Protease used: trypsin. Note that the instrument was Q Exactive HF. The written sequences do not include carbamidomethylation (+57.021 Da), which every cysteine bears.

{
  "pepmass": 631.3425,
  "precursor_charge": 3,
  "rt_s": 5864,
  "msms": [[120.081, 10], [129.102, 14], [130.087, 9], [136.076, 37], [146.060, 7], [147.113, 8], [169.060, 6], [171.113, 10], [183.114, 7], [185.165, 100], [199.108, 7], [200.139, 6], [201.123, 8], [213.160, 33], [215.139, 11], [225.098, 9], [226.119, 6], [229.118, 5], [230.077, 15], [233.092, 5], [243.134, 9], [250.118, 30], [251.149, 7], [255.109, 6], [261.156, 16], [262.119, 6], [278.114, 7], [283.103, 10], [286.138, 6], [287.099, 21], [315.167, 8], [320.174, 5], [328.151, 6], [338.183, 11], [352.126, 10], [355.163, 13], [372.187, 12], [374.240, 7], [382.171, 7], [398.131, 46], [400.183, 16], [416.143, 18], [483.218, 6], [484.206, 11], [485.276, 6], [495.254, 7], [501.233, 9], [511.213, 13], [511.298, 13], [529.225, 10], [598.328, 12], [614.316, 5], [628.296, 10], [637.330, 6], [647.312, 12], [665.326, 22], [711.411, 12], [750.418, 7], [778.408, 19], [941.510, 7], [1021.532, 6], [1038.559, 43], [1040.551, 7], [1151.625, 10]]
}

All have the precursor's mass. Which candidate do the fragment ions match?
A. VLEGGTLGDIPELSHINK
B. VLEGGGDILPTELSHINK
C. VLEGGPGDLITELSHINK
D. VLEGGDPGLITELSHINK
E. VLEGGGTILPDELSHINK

VLEGGGDILPTELSHINK (B).

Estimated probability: 0.99
Peak annotations: 129.102 is y1-H2O+; 130.087 is y1-NH3+; 147.113 is y1+; 185.165 is a2+; 213.160 is b2+; 230.077 is int(GGD); 261.156 is y2+; 286.138 is int(GDI); 287.099 is int(GGGD); 320.174 is int(LSH-H2O); 328.151 is int(PTE); 338.183 is int(LSH); 374.240 is y3+; 495.254 is b6-H2O+; 511.298 is y4+; 598.328 is y5+; 628.296 is b7+; 665.326 is int(PTELSH); 711.411 is y6+; 941.510 is y8+; 1021.532 is y9-NH3+; 1038.559 is y9+